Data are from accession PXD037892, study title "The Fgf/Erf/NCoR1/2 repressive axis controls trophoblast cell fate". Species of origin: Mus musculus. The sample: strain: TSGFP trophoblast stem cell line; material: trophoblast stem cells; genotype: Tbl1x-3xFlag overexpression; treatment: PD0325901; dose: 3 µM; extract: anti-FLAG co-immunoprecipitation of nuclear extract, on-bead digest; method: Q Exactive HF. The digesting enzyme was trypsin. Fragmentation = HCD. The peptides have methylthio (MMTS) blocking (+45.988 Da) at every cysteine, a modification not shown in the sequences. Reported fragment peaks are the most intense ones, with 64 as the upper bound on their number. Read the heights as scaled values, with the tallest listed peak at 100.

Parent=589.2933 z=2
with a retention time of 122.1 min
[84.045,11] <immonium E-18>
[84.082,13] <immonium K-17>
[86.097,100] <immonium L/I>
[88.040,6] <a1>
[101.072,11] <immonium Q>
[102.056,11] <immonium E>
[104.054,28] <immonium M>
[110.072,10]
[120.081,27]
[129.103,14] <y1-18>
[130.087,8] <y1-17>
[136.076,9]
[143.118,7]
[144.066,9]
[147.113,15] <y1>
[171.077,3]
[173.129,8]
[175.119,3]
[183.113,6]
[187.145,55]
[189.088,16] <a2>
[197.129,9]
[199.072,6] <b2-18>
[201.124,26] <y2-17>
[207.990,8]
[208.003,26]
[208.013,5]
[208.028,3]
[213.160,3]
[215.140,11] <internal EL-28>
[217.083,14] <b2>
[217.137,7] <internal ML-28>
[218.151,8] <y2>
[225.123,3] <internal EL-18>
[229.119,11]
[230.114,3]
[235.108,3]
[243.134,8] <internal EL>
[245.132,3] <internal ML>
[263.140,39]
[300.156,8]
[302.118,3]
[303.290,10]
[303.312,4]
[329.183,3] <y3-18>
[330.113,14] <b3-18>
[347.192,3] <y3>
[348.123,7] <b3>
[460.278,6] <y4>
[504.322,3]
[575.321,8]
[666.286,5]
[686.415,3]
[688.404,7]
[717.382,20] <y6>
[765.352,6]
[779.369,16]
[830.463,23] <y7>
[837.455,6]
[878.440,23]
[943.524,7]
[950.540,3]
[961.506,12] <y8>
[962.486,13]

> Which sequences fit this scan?
#1 DTMLQELEAK, probability 0.99